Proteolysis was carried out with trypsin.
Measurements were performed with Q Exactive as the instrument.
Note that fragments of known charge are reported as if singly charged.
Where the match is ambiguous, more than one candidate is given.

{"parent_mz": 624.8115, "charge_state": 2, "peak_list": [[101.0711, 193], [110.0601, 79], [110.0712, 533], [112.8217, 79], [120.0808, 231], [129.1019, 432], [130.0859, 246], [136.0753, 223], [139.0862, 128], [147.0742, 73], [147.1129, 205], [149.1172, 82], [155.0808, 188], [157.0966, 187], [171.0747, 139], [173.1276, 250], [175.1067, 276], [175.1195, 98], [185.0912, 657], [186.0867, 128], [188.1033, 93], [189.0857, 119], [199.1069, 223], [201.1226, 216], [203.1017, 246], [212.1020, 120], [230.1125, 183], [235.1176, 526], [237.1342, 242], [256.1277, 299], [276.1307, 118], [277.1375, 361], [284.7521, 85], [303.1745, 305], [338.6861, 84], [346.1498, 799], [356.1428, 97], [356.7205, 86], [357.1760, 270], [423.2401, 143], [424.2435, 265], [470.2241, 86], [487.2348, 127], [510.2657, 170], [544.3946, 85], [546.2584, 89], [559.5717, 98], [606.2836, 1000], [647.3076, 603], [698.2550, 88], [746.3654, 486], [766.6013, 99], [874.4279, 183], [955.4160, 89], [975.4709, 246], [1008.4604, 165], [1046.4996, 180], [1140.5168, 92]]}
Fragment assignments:
* 101.0711 = Imm-Q
* 175.1067 = a2
* 175.1195 = y1
* 185.0912 = b2-18
* 203.1017 = b2
* 256.1277 = b3-18
* 303.1745 = y2
* 357.1760 = b4-18
* 546.2584 = y4
* 647.3076 = y5
* 746.3654 = y6
* 874.4279 = y7
* 975.4709 = y8
* 1046.4996 = y9
Peptide: TTATQVTNEQR
Certainty: 99%
Next best: n/a
Mods: none | Chemical formula: C49H85N17O21 | Precursor mass error: -1.7 ppm | Backbone bonds with an ion: 8 of 10 | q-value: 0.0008 | Observed mass: 1247.608 Da | Order not fixed by the main ion series: N8-E9